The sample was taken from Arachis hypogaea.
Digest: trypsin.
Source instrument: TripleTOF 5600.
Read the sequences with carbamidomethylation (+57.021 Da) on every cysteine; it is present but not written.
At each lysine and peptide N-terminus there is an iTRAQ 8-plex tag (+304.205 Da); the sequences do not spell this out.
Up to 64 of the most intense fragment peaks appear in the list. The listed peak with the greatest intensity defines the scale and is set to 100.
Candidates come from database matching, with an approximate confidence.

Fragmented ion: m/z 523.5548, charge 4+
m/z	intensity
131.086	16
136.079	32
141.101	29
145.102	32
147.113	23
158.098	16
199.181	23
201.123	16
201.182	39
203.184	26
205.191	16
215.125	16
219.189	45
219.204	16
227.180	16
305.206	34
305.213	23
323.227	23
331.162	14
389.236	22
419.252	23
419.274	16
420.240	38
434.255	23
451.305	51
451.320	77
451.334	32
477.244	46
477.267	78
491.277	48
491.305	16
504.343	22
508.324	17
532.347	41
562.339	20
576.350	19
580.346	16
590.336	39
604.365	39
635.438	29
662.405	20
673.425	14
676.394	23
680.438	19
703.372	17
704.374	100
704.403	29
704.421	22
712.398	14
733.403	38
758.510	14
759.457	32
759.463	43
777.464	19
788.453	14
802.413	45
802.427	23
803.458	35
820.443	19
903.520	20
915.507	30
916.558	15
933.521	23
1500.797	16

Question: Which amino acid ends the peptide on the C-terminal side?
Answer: Lysine, symbol K.

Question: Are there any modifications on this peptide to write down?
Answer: No, none.

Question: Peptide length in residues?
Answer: It has 15 residues.

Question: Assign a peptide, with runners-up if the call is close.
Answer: GDINVLLLGDPGTAK (confidence 0.98)

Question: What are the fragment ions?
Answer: 305.213: tag ion | 389.236: y5²⁺ | 451.320: y1 | 477.267: b2 | 504.343: y2-H2O | 562.339: a3 | 590.336: b3 | 662.405: y4-H2O | 704.374: b4 | 759.463: y5-H2O | 777.464: y5 | 803.458: b5 | 916.558: b6

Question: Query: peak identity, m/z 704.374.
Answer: The signal at m/z 704.374 is annotated b4: the first 4 residues (GDIN), charge 1+.

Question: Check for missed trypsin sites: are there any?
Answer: None present.

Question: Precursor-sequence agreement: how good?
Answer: The error is -14.1 ppm, given a calculated m/z of 523.5622.

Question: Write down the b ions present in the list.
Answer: b2, b3, b4, b5 and b6.